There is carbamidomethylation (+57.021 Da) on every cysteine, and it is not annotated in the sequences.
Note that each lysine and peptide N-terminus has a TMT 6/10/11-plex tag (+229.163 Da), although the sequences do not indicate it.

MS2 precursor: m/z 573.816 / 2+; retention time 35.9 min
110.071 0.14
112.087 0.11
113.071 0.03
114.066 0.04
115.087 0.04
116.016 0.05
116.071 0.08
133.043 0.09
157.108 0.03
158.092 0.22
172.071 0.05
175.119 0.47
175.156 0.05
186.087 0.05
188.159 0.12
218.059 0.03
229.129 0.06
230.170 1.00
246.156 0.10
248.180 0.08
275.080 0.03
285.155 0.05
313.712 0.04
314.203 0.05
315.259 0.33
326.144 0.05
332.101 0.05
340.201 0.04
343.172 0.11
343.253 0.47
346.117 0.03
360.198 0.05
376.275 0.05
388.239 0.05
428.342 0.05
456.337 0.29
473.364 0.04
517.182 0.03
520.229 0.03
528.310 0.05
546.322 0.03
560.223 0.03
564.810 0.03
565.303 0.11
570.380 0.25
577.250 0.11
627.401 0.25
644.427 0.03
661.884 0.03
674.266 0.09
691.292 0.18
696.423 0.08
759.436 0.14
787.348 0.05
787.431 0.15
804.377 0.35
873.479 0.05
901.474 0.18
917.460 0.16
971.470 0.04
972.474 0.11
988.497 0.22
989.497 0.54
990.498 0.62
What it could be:
#1 LLNGCNAR (0.99)
Modifications: only the fixed ones | Matched intensity: 66% | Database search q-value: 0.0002 | Precursor neutral mass: 1145.617 Da | Residues the ladder does not order: none
Annotation: 112.087 is immonium R-NH3, 133.043 is immonium C(cam), 157.108 is y1-H2O, 158.092 is y1-NH3, 172.071 is internal-NG, 175.119 is y1, 186.087 is internal-NA, 218.059 is internal-GC, 229.129 is y2-NH3, 230.170 is cleaved tag, 246.156 is y2, 275.080 is internal-CN, 285.155 is internal-LNG, 315.259 is a1, 332.101 is internal-NGC, 343.172 is y3-NH3, 343.253 is b1, 346.117 is internal-CNA, 360.198 is y3, 428.342 is a2, 456.337 is b2, 520.229 is y4, 560.223 is y5-NH3, 564.810 is p-H2O²⁺, 565.303 is p-NH3²⁺, 570.380 is b3, 577.250 is y5, 627.401 is b4, 674.266 is y6-NH3, 691.292 is y6, 759.436 is a5, 787.348 is y7-NH3, 787.431 is b5, 804.377 is y7, 873.479 is a6, 901.474 is b6

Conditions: Digested with trypsin.